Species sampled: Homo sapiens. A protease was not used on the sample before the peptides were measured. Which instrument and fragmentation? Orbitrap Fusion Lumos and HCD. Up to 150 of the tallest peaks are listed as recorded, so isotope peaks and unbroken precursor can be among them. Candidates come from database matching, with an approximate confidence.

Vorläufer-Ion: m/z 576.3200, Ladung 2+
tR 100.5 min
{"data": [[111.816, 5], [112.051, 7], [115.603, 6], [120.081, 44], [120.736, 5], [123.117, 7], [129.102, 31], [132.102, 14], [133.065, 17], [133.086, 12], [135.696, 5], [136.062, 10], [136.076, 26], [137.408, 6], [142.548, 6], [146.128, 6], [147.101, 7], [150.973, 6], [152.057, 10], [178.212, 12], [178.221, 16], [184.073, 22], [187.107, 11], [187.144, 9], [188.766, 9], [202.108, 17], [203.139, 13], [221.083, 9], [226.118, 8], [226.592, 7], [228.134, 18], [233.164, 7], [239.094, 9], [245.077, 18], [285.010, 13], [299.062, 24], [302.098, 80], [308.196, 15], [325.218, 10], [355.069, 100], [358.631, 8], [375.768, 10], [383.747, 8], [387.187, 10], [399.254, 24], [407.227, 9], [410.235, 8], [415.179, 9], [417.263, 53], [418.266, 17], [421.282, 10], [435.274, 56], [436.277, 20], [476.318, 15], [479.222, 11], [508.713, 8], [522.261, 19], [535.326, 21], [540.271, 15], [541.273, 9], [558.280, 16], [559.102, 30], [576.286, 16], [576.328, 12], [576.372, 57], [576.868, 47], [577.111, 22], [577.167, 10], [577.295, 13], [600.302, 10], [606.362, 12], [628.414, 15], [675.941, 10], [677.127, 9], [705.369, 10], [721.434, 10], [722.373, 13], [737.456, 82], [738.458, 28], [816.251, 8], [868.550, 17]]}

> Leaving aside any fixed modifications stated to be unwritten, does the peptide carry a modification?
Negative.

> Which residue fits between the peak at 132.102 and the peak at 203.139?
The match is alanine (A): gap 71.037, residue mass 71.037.

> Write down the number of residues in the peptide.
Peptide length = 11 residues.

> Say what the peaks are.
132.102 -> y_1 +L; 203.139 -> y_2 +A; 737.456 -> y_7; 245.077 -> b_2 +DE; 302.098 -> b_3 +G; 415.179 -> b_4 +L; 722.373 -> b_7 +PPI; 387.187 -> a_4; 738.458 -> y_7 iso1

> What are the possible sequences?
1. DEGLPPILNAL (very strong)

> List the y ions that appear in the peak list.
y1, y2 and y7.

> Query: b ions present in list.
b2, b3, b4 and b7.

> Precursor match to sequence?
Against the calculated m/z of 576.3190, the error is +1.8 ppm.

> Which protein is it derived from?
ATP synthase F(1) complex subunit beta, mitochondrial (ATP5F1B, P06576), residues 76 to 86.